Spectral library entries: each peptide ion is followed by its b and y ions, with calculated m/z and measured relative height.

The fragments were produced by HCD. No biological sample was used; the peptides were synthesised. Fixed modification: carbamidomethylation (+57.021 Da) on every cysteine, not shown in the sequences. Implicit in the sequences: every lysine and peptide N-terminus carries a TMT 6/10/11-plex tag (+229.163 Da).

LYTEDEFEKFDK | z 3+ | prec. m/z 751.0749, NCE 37
343.254(680) b1
376.276(1000) y1
491.303(210) y2
498.318(300) y4²⁺
506.318(320) b2
562.839(110) y5²⁺
607.365(140) b3
636.374(210) y6²⁺
638.371(310) y3
700.895(460) y7²⁺
736.408(200) b4
758.408(130) y8²⁺
807.427(140) b9²⁺
822.930(90) y9²⁺
851.435(520) b5
873.454(210) y10²⁺
880.961(50) b10²⁺
938.474(330) b11²⁺
954.985(410) y11²⁺
980.477(210) b6
995.629(70) y4
1124.672(40) y5
1127.546(80) b7
1256.588(120) b8
1271.740(30) y6
1400.783(20) y7
1515.810(30) y8
1644.852(20) y9
1745.900(10) y10

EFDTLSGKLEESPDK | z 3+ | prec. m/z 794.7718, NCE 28
359.213(280) b1
376.276(1000) y1
491.303(30) y2
506.281(60) b2
588.355(330) y3
621.308(540) b3
668.879(210) b8²⁺
675.387(320) y4
702.411(40) y8²⁺
722.356(100) b4
725.421(270) b9²⁺
730.922(100) y9²⁺
774.438(710) y10²⁺
789.943(270) b10²⁺
804.430(190) y5
830.980(50) y11²⁺
835.440(90) b5
854.464(280) b11²⁺
881.504(390) y12²⁺
897.980(200) b12²⁺
922.472(60) b6
933.473(90) y6
939.017(40) y13²⁺
1004.020(300) b14²⁺
1012.551(90) y14²⁺
1046.557(60) y7

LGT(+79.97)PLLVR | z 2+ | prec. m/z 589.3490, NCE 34
175.119(270) y1
274.187(80) y2
343.254(90) b1
387.271(90) y3
400.276(30) b2
581.290(60) b3
597.408(1000) y5
791.427(60) b5
904.511(40) b6
1003.579(20) b7

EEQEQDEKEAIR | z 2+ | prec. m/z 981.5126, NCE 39
175.119(950) y1
288.203(120) y2
359.213(470) b1
359.240(390) y3
487.795(250) y6²⁺
488.255(620) b2
609.338(80) y8²⁺
616.314(380) b3
737.889(210) y10²⁺
745.357(370) b4
802.396(540) b9²⁺
837.915(400) b10²⁺
845.541(350) y5
873.415(200) b5
894.457(350) b11²⁺
974.583(1000) y6
988.442(890) b6
1117.485(140) b7
1217.669(140) y8
1346.711(70) y9
1474.743(110) b8
1603.785(140) b9
1787.906(60) b11

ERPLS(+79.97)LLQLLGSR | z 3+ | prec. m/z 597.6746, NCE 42
175.119(660) y1
216.632(20) y4²⁺
258.161(360) b2²⁺
262.151(90) y2
306.687(100) b3²⁺
319.172(480) y3
359.213(130) b1
363.229(320) b4²⁺
393.745(10) y7²⁺
432.257(1000) y4
503.270(20) b6²⁺
515.314(110) b2
545.341(740) y5
559.812(50) b7²⁺
612.367(30) b3
623.842(90) b8²⁺
673.399(690) y6
725.451(90) b4
786.483(440) y7
899.567(230) y8

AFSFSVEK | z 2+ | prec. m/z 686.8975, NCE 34
301.207(1000) b1
376.276(880) y1
448.276(630) b2
505.318(630) y2
535.308(530) b3
604.387(280) y3
682.376(370) b4
691.419(560) y4
769.408(410) b5
838.487(350) y5
868.477(280) b6
925.519(520) y6
997.519(280) b7
1072.588(480) y7

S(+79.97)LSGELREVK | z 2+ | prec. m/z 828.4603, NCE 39
376.276(1000) y1
397.169(60) b1
437.290(120) y5²⁺
475.344(230) y2
530.322(70) y7²⁺
604.387(210) y3
630.380(80) y9²⁺
760.488(40) y4
873.572(180) y5
1059.636(40) y7
1146.668(60) y8
1259.752(30) y9

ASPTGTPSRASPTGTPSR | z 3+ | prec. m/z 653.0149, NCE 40
175.119(1000) y1
262.151(36) y2
301.207(750) b1
358.190(95) y7²⁺
359.204(357) y3
388.239(905) b2
460.251(71) y4
515.275(48) y10²⁺
517.273(238) y5
542.801(226) b9²⁺
578.320(48) b10²⁺
586.340(262) b4
607.318(190) y12²⁺
618.321(202) y6
621.836(179) b11²⁺
643.361(798) b5
657.842(24) y13²⁺
686.352(107) y14²⁺
715.373(786) y7
720.886(107) b13²⁺
736.876(83) y15²⁺
744.409(798) b6
749.397(345) b14²⁺
785.403(560) y16²⁺
799.920(381) b15²⁺
802.405(476) y8
828.919(393) y17²⁺
848.447(24) b16²⁺
873.442(667) y9
891.963(405) b17²⁺
928.494(60) b8

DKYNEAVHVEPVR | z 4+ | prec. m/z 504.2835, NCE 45
175.119(550) y1
274.187(40) y2
345.197(140) b1
351.731(150) b2²⁺
368.709(70) y6²⁺
371.240(590) y3
433.263(190) b3²⁺
490.284(520) b4²⁺
500.283(240) y4
554.806(1000) b5²⁺
590.324(600) b6²⁺
599.351(430) y5
639.858(130) b7²⁺
702.455(10) b2
708.388(20) b8²⁺
736.410(180) y6
822.443(50) b10²⁺
835.478(40) y7
865.518(10) b3
906.516(30) y8
979.561(30) b4
1108.604(60) b5
1149.601(10) y10
1179.641(40) b6

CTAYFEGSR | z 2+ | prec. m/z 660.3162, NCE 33
175.119(530) y1
262.151(40) y2
319.172(1000) y3
390.201(470) b1
448.215(80) y4
491.249(170) b2
562.286(420) b3
595.283(100) y5
725.349(620) b4
758.347(120) y6
829.384(140) y7
872.417(280) b5
930.432(240) y8
1001.460(360) b6
1058.481(90) b7
1145.513(120) b8